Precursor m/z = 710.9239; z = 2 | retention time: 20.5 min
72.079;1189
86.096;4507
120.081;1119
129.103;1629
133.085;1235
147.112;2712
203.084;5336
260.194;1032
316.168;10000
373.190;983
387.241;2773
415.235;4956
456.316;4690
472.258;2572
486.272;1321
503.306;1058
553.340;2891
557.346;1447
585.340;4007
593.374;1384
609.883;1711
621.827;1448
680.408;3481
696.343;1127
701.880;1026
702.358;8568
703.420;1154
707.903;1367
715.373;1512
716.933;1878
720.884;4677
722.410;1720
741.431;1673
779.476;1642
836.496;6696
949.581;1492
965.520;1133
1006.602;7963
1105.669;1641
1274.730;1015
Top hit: MALVGLGVSHPVLK
Confidence: firm
Formula: C65H113N17O16S
Calculated monoisotopic mass: 1419.8272 Da
Share of listed intensity explained: 72%
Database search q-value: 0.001
Peak annotations:
mz,ion
147.112,y1 +K
260.194,y2 +L
456.316,y4 +PV
593.374,y5 +H
680.408,y6 +S
779.476,y7 +V
836.496,y8 +G
949.581,y9 +L
1006.602,y10 +G
1105.669,y11 +V
553.340,y11(2+)
609.883,y12(2+) +L
203.084,b2 +MA
316.168,b3 +L
415.235,b4 +V
472.258,b5 +G
585.340,b6 +L
741.431,b8 +GV
965.520,b10 +SH
1274.730,b13 +PVL
129.103,y1-H2O
387.241,a4
557.346,a6
72.079,imm(V)
86.096,imm(L/I)

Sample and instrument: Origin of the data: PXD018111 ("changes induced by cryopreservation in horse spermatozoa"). Organism of origin: Equus caballus. Sample conditions: material: spermatozoa; method: UHPLC-Q-TOF MS/MS, positive mode. The protease used was trypsin. MS/MS fragmentation: CID.